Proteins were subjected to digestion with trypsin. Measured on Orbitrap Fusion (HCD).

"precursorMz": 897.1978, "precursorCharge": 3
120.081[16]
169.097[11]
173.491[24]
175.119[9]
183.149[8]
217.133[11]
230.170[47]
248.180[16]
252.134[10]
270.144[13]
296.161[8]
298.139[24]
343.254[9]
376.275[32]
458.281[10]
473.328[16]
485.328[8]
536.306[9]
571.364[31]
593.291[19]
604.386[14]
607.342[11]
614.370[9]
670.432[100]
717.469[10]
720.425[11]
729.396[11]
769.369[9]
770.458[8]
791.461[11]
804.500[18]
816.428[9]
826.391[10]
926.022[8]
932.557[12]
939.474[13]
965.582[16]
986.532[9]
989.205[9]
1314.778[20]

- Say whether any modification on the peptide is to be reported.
  Yes. Mods: a TMT 6/10/11-plex tag on the N-terminus, succinylation on K19 and a TMT 6/10/11-plex tag on K20.

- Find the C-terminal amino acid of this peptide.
  Lysine, i.e. K.

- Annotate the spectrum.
  m/z 376.28: y1 +K(tmt)
m/z 604.39: y2 +K(succ)
m/z 717.47: y3 +L
m/z 804.50: y4 +S
m/z 932.56: y5 +Q
m/z 1314.78: y9
m/z 458.28: b2 +(tmt)-VE
m/z 571.36: b3 +L
m/z 670.43: b4 +V
m/z 965.58: b7 +PPT
m/z 169.10: internal PA
m/z 252.13: internal TPA-H2O
m/z 270.14: internal TPA
m/z 296.16: internal PPT
m/z 298.14: internal PAE
m/z 593.29: internal PPTPAE
m/z 230.17: intact tag

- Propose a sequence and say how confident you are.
    (tmt)-VELVPPTPAEIPTAIQSLK(succ)K(tmt): 90%

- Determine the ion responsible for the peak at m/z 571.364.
  The ion observed at m/z 571.364 is b3. It represents the first 3 residues (VEL), charge 1+.

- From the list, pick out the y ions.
  y1, y2, y3, y4, y5 and y9.